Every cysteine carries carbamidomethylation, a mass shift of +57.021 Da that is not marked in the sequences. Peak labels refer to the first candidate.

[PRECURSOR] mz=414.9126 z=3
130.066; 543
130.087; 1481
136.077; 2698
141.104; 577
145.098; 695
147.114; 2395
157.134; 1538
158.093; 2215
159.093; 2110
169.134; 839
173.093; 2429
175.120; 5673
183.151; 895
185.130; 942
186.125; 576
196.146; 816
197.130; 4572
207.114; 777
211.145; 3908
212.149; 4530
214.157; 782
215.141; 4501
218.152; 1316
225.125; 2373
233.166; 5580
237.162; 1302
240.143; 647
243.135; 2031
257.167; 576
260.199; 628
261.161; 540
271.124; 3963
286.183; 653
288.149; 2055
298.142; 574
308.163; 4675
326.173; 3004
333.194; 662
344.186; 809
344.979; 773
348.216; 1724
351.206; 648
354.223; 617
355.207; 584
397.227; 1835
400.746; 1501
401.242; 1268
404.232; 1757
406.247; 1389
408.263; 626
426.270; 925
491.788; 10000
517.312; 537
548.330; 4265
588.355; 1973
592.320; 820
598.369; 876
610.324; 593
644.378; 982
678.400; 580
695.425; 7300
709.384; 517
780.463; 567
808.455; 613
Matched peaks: {"175.120": "y_1", "598.369": "y_5", "695.425": "y_6", "348.216": "y_6++", "426.270": "y_7++", "491.788": "y_8++", "548.330": "y_9++", "261.161": "b_2", "158.093": "y_1-NH3", "678.400": "y_6-NH3", "233.166": "a_2"}
Suggested sequence: FIMRPPQVVR
Match probability: 99%
Bonds covered: 6 of 9 | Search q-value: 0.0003 | Organism: Bombyx mori | Stretches of unproven order: P6-V9

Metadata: Species sampled: Bombyx mori. Recorded for this sample: material: whole animal; time: egg, freshly laid (white); stage: egg. Digestion of the proteins employed trypsin. Precursors were fragmented using HCD; instrument: Orbitrap Exploris 480.